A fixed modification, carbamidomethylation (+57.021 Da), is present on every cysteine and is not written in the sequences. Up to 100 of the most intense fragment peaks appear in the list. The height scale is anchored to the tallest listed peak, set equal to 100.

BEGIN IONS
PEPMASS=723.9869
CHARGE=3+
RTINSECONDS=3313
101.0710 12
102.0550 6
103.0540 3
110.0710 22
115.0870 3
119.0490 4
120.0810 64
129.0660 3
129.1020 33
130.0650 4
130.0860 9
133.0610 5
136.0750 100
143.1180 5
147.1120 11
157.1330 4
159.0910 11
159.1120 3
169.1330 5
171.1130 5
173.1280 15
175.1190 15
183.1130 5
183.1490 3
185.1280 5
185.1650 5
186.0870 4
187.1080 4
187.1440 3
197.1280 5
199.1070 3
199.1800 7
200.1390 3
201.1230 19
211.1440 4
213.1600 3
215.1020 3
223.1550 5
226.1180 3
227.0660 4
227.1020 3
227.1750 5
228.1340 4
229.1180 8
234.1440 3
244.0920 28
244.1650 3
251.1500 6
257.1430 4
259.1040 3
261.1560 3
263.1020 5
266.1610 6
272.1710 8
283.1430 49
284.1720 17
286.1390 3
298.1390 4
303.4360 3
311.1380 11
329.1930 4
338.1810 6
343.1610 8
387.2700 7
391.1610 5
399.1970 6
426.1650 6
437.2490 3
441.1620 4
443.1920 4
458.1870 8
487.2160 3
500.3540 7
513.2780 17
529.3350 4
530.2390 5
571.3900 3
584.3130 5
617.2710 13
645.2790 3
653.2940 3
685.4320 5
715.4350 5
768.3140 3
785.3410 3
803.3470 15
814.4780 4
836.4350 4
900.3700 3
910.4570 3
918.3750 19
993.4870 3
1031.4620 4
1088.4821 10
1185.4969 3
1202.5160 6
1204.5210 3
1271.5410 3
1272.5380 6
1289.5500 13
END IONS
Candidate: YFDQVDISNGLDWSMDHK
How sure: confident
Molecular formula: C96H136N24O32S
Calculated monoisotopic mass: 2168.9473 Da
Precursor mass error: -3.9 ppm
Observed mass: 2168.939 Da
Peak identities: 101.07 is immonium Q | 110.07 is immonium H | 120.08 is immonium F | 129.10 is y1-H2O | 130.09 is y1-NH3 | 136.08 is immonium Y | 143.12 is int. GL-CO | 147.11 is y1 | 159.09 is immonium W | 171.11 is int. GL | 173.13 is int. IS-CO | 183.11 is int. IS-H2O | 187.11 is int. VD-CO | 200.14 is int. QV-CO | 201.12 is int. IS | 215.10 is int. VD | 228.13 is int. QV | 229.12 is int. DI | 244.09 is int. DQ | 259.10 is int. SNG | 263.10 is int. FD | 266.16 is y2-H2O | 283.14 is a2 | 284.17 is y2 | 286.14 is int. GLD | 311.14 is b2 | 343.16 is int. DQV | 391.16 is int. FDQ | 399.20 is y3 | 426.17 is b3 | 458.19 is int. DQVD | 530.24 is y4 | 617.27 is y5 | 645.28 is y11²⁺ | 653.29 is b5 | 768.31 is b6 | 785.34 is y6-H2O | 803.35 is y6 | 900.37 is y7-H2O | 918.38 is y7 | 1031.46 is y8 | 1088.48 is y9 | 1185.50 is y10-NH3 | 1202.52 is y10 | 1271.54 is y11-H2O | 1272.54 is y11-NH3 | 1289.55 is y11

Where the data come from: Digest: trypsin. Instrument of acquisition: Q Exactive HF-X.